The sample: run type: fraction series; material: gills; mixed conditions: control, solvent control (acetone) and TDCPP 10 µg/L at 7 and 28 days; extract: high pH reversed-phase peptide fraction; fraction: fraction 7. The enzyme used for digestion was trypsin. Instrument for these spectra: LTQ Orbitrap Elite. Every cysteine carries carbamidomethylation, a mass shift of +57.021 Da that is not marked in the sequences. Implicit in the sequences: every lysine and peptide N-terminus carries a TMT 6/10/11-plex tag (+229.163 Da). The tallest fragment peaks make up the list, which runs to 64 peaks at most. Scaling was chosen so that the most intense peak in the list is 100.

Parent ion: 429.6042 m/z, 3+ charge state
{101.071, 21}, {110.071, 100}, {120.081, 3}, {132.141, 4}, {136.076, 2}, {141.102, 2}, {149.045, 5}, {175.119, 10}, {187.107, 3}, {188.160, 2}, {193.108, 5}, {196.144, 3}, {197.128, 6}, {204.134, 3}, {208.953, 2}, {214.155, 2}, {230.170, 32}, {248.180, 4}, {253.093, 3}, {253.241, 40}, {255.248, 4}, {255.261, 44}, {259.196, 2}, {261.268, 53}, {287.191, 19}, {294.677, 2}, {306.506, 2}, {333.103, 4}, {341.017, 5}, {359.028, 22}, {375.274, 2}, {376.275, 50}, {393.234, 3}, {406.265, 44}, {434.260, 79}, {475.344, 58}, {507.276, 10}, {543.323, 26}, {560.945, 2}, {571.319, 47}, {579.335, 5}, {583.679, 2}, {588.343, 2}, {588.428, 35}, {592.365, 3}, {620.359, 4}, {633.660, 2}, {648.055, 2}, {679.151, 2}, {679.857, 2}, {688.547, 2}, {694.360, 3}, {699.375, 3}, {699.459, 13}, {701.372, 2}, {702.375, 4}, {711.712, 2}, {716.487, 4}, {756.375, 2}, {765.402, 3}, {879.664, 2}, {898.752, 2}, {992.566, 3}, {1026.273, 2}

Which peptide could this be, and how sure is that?
GFHQLVK (confidence 0.99)

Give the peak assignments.
101.071: imm. Q
110.071: imm. H
120.081: imm. F
230.170: tag ion
259.196: a1
287.191: b1
376.275: y1
406.265: a2
434.260: b2
475.344: y2
543.323: a3
571.319: b3
588.428: y3
699.375: b4
699.459: y4-NH3
716.487: y4

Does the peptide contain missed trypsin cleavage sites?
No site was missed.

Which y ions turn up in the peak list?
y1, y2, y3 and y4.